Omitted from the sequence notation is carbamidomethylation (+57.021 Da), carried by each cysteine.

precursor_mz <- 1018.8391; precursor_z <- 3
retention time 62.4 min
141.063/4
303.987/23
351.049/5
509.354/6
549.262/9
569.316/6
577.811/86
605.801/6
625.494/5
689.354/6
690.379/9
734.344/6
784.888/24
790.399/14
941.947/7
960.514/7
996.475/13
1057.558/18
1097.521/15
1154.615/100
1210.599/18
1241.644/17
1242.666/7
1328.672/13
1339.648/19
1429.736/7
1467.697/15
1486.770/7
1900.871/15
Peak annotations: y6 at 689.354; y7 at 790.399; y9 at 960.514; y10 at 1057.558; y11 at 1154.615; y11++ at 577.811; y12 at 1241.644; y13 at 1328.672; y14 at 1429.736; y15 at 1486.770; b9 at 996.475; b10 at 1097.521; b10++ at 549.262; b11 at 1210.599; b11++ at 605.801; b12 at 1339.648; b13 at 1467.697; b13++ at 734.344; b14++ at 784.888; b18 at 1900.871; b18-H2O++ at 941.947
Likeliest peptide: DARPAENLETLEQTGTSSPPGLTQQGTQK (firm)
Monoisotopic mass: 3053.4901 Da
Explained intensity: 87%
From protein: V-type proton ATPase subunit a (atp6v0a1b, A0A8M3AYX3)
Position in protein: 675-703
Measured neutral mass: 3053.495 Da
Residues whose order the peaks leave open: D1-E9, G21-L22, Q24-K29

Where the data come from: The sample was obtained from Danio rerio. Experimental condition: material: photoreceptor outer segments (retina); genotype: bbs1 knockout; time: adult, 5 months; extract: sucrose gradient enriched outer segments. Digestion enzyme: trypsin. Acquisition details: instrument Q Exactive HF, fragmentation HCD.